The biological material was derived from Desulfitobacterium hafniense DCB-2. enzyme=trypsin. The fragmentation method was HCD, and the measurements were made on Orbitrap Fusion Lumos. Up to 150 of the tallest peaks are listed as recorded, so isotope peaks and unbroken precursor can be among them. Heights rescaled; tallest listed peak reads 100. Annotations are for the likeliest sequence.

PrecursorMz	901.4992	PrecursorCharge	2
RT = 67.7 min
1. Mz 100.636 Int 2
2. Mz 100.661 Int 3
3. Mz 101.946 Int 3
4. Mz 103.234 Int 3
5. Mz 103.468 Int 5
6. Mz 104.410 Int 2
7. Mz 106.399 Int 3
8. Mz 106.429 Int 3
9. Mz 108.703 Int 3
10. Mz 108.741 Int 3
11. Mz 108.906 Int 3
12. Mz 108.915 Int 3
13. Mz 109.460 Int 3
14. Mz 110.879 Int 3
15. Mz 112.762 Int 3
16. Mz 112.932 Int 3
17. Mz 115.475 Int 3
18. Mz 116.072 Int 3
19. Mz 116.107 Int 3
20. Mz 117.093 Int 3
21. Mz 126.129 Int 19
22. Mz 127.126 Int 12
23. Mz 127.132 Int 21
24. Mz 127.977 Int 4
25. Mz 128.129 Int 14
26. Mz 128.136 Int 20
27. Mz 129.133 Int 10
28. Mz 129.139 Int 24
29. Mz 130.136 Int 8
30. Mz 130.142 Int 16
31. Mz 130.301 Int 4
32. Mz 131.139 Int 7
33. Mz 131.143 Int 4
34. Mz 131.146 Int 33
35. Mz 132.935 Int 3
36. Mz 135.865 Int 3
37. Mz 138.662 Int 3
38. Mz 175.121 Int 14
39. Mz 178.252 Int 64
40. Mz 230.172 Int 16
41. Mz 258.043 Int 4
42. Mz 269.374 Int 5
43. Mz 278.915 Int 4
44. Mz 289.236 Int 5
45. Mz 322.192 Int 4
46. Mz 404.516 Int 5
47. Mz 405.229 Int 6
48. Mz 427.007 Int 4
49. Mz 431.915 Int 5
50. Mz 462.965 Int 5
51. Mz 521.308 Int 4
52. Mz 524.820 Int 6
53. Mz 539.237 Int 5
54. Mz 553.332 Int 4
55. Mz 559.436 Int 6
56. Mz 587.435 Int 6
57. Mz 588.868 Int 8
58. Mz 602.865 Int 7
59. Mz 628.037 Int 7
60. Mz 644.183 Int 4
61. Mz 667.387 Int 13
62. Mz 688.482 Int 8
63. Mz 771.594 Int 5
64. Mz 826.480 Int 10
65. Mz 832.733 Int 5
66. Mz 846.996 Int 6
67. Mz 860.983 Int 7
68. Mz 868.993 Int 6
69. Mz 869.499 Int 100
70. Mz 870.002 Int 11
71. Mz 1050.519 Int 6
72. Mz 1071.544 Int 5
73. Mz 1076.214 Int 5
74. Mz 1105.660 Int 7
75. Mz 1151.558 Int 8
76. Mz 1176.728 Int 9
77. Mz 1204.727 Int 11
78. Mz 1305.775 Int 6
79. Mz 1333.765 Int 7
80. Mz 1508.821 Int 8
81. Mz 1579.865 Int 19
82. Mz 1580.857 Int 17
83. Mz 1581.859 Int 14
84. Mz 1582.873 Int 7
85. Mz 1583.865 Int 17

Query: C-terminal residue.
Arginine, symbol R.

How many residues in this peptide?
The peptide is 11 residues long.

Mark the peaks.
  126.129 reporter
  127.126 reporter
  127.132 reporter
  128.129 reporter
  128.136 reporter
  129.133 reporter
  129.139 reporter
  130.136 reporter
  130.142 reporter
  131.139 reporter
  131.143 reporter
  131.146 reporter
  175.121 y_1
  230.172 tag ion
  322.192 y_2
  405.229 y_3-CH4SO
  524.820 b_5++
  553.332 b_6++
  559.436 a_1
  587.435 b_1
  602.865 b_7++
  667.387 b_8++
  688.482 b_2
  869.499 precursor-CH4SO++
  870.002 precursor-CH4SO++ 13C
  1050.519 y_9-CH4SO
  1105.660 b_6
  1151.558 y_10-CH4SO
  1176.728 a_7
  1204.727 b_7
  1305.775 a_8
  1333.765 b_8

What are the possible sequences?
(+229.16)-K(+229.16)TVC(+57.02)TGVEM(+15.99)FR
Certainty: 99%